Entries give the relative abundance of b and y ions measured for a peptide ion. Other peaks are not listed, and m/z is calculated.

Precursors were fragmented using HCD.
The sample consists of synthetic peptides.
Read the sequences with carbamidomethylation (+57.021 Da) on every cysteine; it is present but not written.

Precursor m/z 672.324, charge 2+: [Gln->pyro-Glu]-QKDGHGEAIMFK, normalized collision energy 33
	mz:294.181 | y:100 | ann:y2
	mz:147.113 | y:67 | ann:y1
	mz:919.427 | y:55 | ann:b9
	mz:1050.467 | y:50 | ann:b10
	mz:549.242 | y:47 | ann:b5
	mz:425.222 | y:46 | ann:y3
	mz:795.407 | y:46 | ann:y7
	mz:806.343 | y:38 | ann:b8
	mz:735.306 | y:17 | ann:b7
	mz:1197.536 | y:16 | ann:b11
	mz:466.737 | y:13 | ann:y8²⁺
	mz:609.343 | y:12 | ann:y5
	mz:552.761 | y:11 | ann:y10²⁺
	mz:495.247 | y:10 | ann:y9²⁺
	mz:355.161 | y:9 | ann:b3
	mz:460.217 | y:9 | ann:b9²⁺
	mz:932.466 | y:9 | ann:y8
	mz:240.134 | y:8 | ann:b2
	mz:412.183 | y:8 | ann:b4
	mz:538.306 | y:8 | ann:y4
	mz:403.675 | y:7 | ann:b8²⁺
	mz:606.263 | y:7 | ann:b6
	mz:989.487 | y:7 | ann:y9
	mz:525.737 | y:6 | ann:b10²⁺
	mz:738.385 | y:6 | ann:y6
	mz:1104.514 | y:4 | ann:y10
	mz:599.271 | y:2 | ann:b11²⁺
	mz:368.156 | y:1 | ann:b7²⁺
	mz:616.808 | y:1 | ann:y11²⁺

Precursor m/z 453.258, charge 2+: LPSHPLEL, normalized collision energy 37
	mz:132.102 | y:100 | ann:y1
	mz:211.144 | y:98 | ann:b2
	mz:471.281 | y:95 | ann:y4
	mz:532.288 | y:75 | ann:b5
	mz:435.235 | y:53 | ann:b4
	mz:792.425 | y:40 | ann:y7
	mz:261.145 | y:25 | ann:y2
	mz:266.648 | y:21 | ann:b5²⁺
	mz:608.340 | y:14 | ann:y5
	mz:774.414 | y:14 | ann:b7
	mz:645.372 | y:12 | ann:b6
	mz:695.372 | y:12 | ann:y6
	mz:374.229 | y:11 | ann:y3
	mz:387.711 | y:4 | ann:b7²⁺
	mz:396.716 | y:2 | ann:y7²⁺

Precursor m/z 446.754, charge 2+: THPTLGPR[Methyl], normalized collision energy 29
	mz:654.393 | y:100 | ann:y6
	mz:239.114 | y:42 | ann:b2
	mz:327.700 | y:6 | ann:y6²⁺
	mz:189.135 | y:4 | ann:y1
	mz:396.230 | y:3 | ann:y7²⁺
	mz:456.293 | y:3 | ann:y4
	mz:557.341 | y:3 | ann:y5
	mz:286.187 | y:1 | ann:y2

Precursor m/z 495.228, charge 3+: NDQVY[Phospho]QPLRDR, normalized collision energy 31
	mz:514.240 | y:100 | ann:y7²⁺
	mz:563.774 | y:75 | ann:y8²⁺
	mz:328.696 | y:42 | ann:y5²⁺
	mz:392.725 | y:21 | ann:y6²⁺
	mz:685.317 | y:19 | ann:y10²⁺
	mz:175.119 | y:17 | ann:y1
	mz:230.077 | y:12 | ann:b2
	mz:358.136 | y:9 | ann:b3
	mz:656.384 | y:9 | ann:y5
	mz:627.803 | y:6 | ann:y9²⁺
	mz:290.146 | y:5 | ann:y2
	mz:1027.472 | y:5 | ann:y7
	mz:446.247 | y:2 | ann:y3

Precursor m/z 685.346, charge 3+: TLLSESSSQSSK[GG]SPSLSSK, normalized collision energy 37
	mz:618.346 | y:100 | ann:y6
	mz:215.139 | y:88 | ann:b2
	mz:705.378 | y:68 | ann:y7
	mz:321.177 | y:47 | ann:y3
	mz:1121.580 | y:40 | ann:y10
	mz:234.145 | y:23 | ann:y2
	mz:1034.548 | y:23 | ann:y9
	mz:947.516 | y:16 | ann:y8
	mz:147.113 | y:15 | ann:y1
	mz:434.261 | y:14 | ann:y4
	mz:521.293 | y:12 | ann:y5
	mz:1336.670 | y:10 | ann:y12
	mz:1249.638 | y:6 | ann:y11
	mz:1423.702 | y:5 | ann:y13
	mz:261.150 | y:3 | ann:y5²⁺
	mz:561.293 | y:3 | ann:y10²⁺
	mz:668.839 | y:3 | ann:y12²⁺
	mz:328.223 | y:2 | ann:b3

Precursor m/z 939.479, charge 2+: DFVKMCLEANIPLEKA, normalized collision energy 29
	mz:557.329 | y:100 | ann:y5
	mz:263.103 | y:31 | ann:b2
	mz:218.150 | y:22 | ann:y2
	mz:758.897 | y:22 | ann:y13²⁺
	mz:1321.628 | y:22 | ann:b11
	mz:1257.651 | y:16 | ann:y11
	mz:1388.691 | y:16 | ann:y12
	mz:347.193 | y:12 | ann:y3
	mz:362.171 | y:12 | ann:b3
	mz:621.307 | y:12 | ann:b5
	mz:808.431 | y:12 | ann:y14²⁺
	mz:855.493 | y:12 | ann:y8
	mz:784.456 | y:9 | ann:y7
	mz:881.965 | y:9 | ann:y15²⁺
	mz:894.421 | y:9 | ann:b7
	mz:984.536 | y:9 | ann:y9
	mz:1208.544 | y:9 | ann:b10
	mz:661.318 | y:6 | ann:b11²⁺
	mz:670.413 | y:6 | ann:y6
	mz:781.337 | y:6 | ann:b6
	mz:894.955 | y:6 | ann:b15²⁺
	mz:1023.464 | y:6 | ann:b8
	mz:1097.620 | y:6 | ann:y10
	mz:460.277 | y:3 | ann:y4
	mz:1094.501 | y:3 | ann:b9

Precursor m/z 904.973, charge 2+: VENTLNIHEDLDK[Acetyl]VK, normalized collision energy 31
	mz:1025.526 | y:100 | ann:y8
	mz:1252.653 | y:56 | ann:y10
	mz:416.287 | y:27 | ann:y3
	mz:888.467 | y:25 | ann:y7
	mz:147.113 | y:23 | ann:y1
	mz:444.209 | y:23 | ann:b4
	mz:1138.610 | y:23 | ann:y9
	mz:644.398 | y:22 | ann:y5
	mz:246.181 | y:20 | ann:y2
	mz:229.118 | y:18 | ann:b2
	mz:790.918 | y:17 | ann:y13²⁺
	mz:759.425 | y:16 | ann:y6
	mz:782.386 | y:16 | ann:b13²⁺
	mz:1365.737 | y:16 | ann:y11
	mz:531.314 | y:9 | ann:y4
	mz:683.372 | y:9 | ann:y11²⁺
	mz:855.439 | y:9 | ann:y14²⁺
	mz:513.267 | y:8 | ann:y8²⁺
	mz:671.336 | y:8 | ann:b6
	mz:733.896 | y:7 | ann:y12²⁺
	mz:1393.659 | y:7 | ann:b12
	mz:343.161 | y:6 | ann:b3
	mz:626.830 | y:6 | ann:y10²⁺
	mz:1050.521 | y:6 | ann:b9
	mz:784.420 | y:5 | ann:b7
	mz:1165.548 | y:5 | ann:b10

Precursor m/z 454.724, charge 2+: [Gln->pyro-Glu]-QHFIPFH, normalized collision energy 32
	mz:156.077 | y:100 | ann:y1
	mz:249.098 | y:92 | ann:b2
	mz:396.167 | y:74 | ann:b3
	mz:400.198 | y:62 | ann:y3
	mz:509.251 | y:19 | ann:b4
	mz:303.145 | y:17 | ann:y2
	mz:513.282 | y:9 | ann:y4
	mz:660.350 | y:3 | ann:y5
	mz:399.208 | y:2 | ann:y6²⁺
	mz:606.303 | y:1 | ann:b5

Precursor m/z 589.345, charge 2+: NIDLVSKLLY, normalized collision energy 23
	mz:950.556 | y:100 | ann:y8
	mz:996.609 | y:53 | ann:b9
	mz:883.525 | y:49 | ann:b8
	mz:228.134 | y:47 | ann:b2
	mz:182.081 | y:46 | ann:y1
	mz:623.376 | y:30 | ann:y5
	mz:722.445 | y:30 | ann:y6
	mz:343.161 | y:23 | ann:b3
	mz:456.245 | y:18 | ann:b4
	mz:295.165 | y:16 | ann:y2
	mz:835.529 | y:16 | ann:y7
	mz:498.808 | y:15 | ann:b9²⁺
	mz:555.314 | y:14 | ann:b5
	mz:770.441 | y:12 | ann:b7
	mz:442.266 | y:11 | ann:b8²⁺
	mz:536.344 | y:6 | ann:y4
	mz:385.724 | y:5 | ann:b7²⁺
	mz:642.346 | y:4 | ann:b6
	mz:532.324 | y:3 | ann:y9²⁺
	mz:408.249 | y:2 | ann:y3

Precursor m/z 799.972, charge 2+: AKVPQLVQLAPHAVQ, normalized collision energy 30
	mz:200.139 | y:100 | ann:b2
	mz:299.208 | y:96 | ann:b3
	mz:551.294 | y:70 | ann:y5
	mz:1300.737 | y:62 | ann:y12
	mz:147.076 | y:51 | ann:y1
	mz:650.872 | y:47 | ann:y12²⁺
	mz:677.404 | y:25 | ann:b13²⁺
	mz:622.331 | y:23 | ann:y6
	mz:726.938 | y:21 | ann:b14²⁺
	mz:641.885 | y:20 | ann:b12²⁺
	mz:863.473 | y:16 | ann:y8
	mz:1048.651 | y:16 | ann:b10
	mz:962.542 | y:13 | ann:y9
	mz:1075.626 | y:12 | ann:y10
	mz:736.472 | y:11 | ann:b7
	mz:246.145 | y:9 | ann:y2
	mz:454.241 | y:9 | ann:y4
	mz:700.406 | y:9 | ann:y13²⁺
	mz:735.415 | y:9 | ann:y7
	mz:637.403 | y:8 | ann:b6
	mz:1399.806 | y:6 | ann:y13
	mz:977.614 | y:4 | ann:b9
	mz:317.182 | y:3 | ann:y3

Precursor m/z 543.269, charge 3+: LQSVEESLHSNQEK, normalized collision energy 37
	mz:742.348 | y:100 | ann:y6
	mz:605.289 | y:99 | ann:y5
	mz:242.150 | y:56 | ann:b2
	mz:942.464 | y:43 | ann:y8
	mz:600.778 | y:39 | ann:y10²⁺
	mz:1200.549 | y:36 | ann:y10
	mz:147.113 | y:33 | ann:y1
	mz:518.257 | y:30 | ann:y4
	mz:1071.506 | y:27 | ann:y9
	mz:371.678 | y:25 | ann:y6²⁺
	mz:855.432 | y:24 | ann:y7
	mz:536.257 | y:22 | ann:y9²⁺
	mz:693.828 | y:22 | ann:y12²⁺
	mz:471.736 | y:19 | ann:y8²⁺
	mz:276.155 | y:16 | ann:y2
	mz:650.312 | y:12 | ann:y11²⁺
	mz:329.182 | y:8 | ann:b3
	mz:404.214 | y:6 | ann:y3
	mz:428.220 | y:6 | ann:y7²⁺
	mz:1299.618 | y:2 | ann:y11

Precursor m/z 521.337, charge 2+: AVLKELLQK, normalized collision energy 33
	mz:871.561 | y:100 | ann:y7
	mz:758.477 | y:86 | ann:y6
	mz:630.382 | y:74 | ann:y5
	mz:436.284 | y:73 | ann:y7²⁺
	mz:171.113 | y:64 | ann:b2
	mz:147.113 | y:37 | ann:y1
	mz:654.419 | y:35 | ann:b6
	mz:767.503 | y:26 | ann:b7
	mz:379.742 | y:24 | ann:y6²⁺
	mz:501.340 | y:23 | ann:y4
	mz:275.171 | y:21 | ann:y2
	mz:388.255 | y:20 | ann:y3
	mz:485.818 | y:19 | ann:y8²⁺
	mz:541.334 | y:18 | ann:b5
	mz:284.197 | y:8 | ann:b3
	mz:895.561 | y:6 | ann:b8
	mz:412.292 | y:4 | ann:b4
	mz:970.630 | y:3 | ann:y8

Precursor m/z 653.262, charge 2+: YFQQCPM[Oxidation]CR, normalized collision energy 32
	mz:579.238 | y:100 | ann:y4
	mz:739.268 | y:63 | ann:y5
	mz:867.327 | y:59 | ann:y6
	mz:995.386 | y:38 | ann:y7
	mz:311.139 | y:26 | ann:b2
	mz:439.198 | y:18 | ann:b3
	mz:335.150 | y:11 | ann:y2
	mz:370.138 | y:9 | ann:y5²⁺
	mz:175.119 | y:8 | ann:y1
	mz:290.123 | y:7 | ann:y4²⁺
	mz:498.196 | y:6 | ann:y7²⁺
	mz:567.256 | y:6 | ann:b4
	mz:482.185 | y:4 | ann:y3
	mz:571.731 | y:4 | ann:y8²⁺
	mz:1142.454 | y:4 | ann:y8
	mz:434.167 | y:3 | ann:y6²⁺
	mz:727.287 | y:3 | ann:b5

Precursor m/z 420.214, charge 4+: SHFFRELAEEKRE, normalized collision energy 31
	mz:485.253 | y:100 | ann:y11³⁺
	mz:225.098 | y:77 | ann:b2
	mz:432.257 | y:39 | ann:y3
	mz:281.153 | y:33 | ann:y4²⁺
	mz:459.235 | y:27 | ann:b7²⁺
	mz:561.299 | y:27 | ann:y4
	mz:494.754 | y:26 | ann:b8²⁺
	mz:530.939 | y:23 | ann:y12³⁺
	mz:402.693 | y:21 | ann:b6²⁺
	mz:653.841 | y:20 | ann:y10²⁺
	mz:304.162 | y:19 | ann:y2
	mz:436.230 | y:19 | ann:y10³⁺
	mz:559.275 | y:17 | ann:b9²⁺
	mz:690.342 | y:15 | ann:y5
	mz:580.307 | y:13 | ann:y9²⁺
	mz:372.167 | y:11 | ann:b3
	mz:216.632 | y:10 | ann:y3²⁺
	mz:381.193 | y:7 | ann:y6²⁺
	mz:761.379 | y:7 | ann:y6
	mz:148.060 | y:6 | ann:y1
	mz:727.375 | y:6 | ann:y11²⁺
	mz:387.207 | y:5 | ann:y9³⁺
	mz:502.256 | y:5 | ann:y8²⁺
	mz:345.674 | y:4 | ann:y5²⁺
	mz:437.735 | y:4 | ann:y7²⁺
	mz:988.500 | y:4 | ann:b8
	mz:338.172 | y:2 | ann:b5²⁺
	mz:510.932 | y:2 | ann:b12³⁺
	mz:804.379 | y:2 | ann:b6
	mz:917.463 | y:2 | ann:b7